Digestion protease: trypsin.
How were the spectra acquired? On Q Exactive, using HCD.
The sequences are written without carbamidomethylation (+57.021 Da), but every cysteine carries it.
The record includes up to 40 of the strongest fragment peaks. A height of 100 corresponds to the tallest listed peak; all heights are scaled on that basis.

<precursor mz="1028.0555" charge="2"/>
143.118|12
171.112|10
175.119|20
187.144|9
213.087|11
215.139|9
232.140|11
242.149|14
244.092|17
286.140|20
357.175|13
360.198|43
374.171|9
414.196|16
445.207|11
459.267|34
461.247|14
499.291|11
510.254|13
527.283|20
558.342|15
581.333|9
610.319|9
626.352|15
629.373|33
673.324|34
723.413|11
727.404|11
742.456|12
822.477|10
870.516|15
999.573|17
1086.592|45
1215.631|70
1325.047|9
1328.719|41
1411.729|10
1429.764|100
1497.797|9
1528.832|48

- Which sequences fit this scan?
  GLDQLVTLESEQIAVVGAGR 99%

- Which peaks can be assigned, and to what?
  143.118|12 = a2
171.112|10 = b2
175.119|20 = y1
187.144|9 = internal TL-CO
213.087|11 = ?
215.139|9 = internal TL
232.140|11 = y2
242.149|14 = internal QL
244.092|17 = internal DQ
286.140|20 = b3
357.175|13 = internal LDQ
360.198|43 = y4
374.171|9 = ?
414.196|16 = b4
445.207|11 = ?
459.267|34 = y5
461.247|14 = ?
499.291|11 = a5
510.254|13 = b5-NH3
527.283|20 = b5
558.342|15 = ?
581.333|9 = ?
610.319|9 = ?
626.352|15 = b6
629.373|33 = y7
673.324|34 = ?
723.413|11 = ?
727.404|11 = b7
742.456|12 = y8
822.477|10 = b8-H2O
870.516|15 = y9
999.573|17 = ?
1086.592|45 = y11
1215.631|70 = y12
1325.047|9 = ?
1328.719|41 = y13
1411.729|10 = ?
1429.764|100 = y14
1497.797|9 = ?
1528.832|48 = y15

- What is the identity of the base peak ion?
  The signal at m/z 1429.764 is annotated y14: the last 14 residues (TLESEQIAVVGAGR), charge 1+.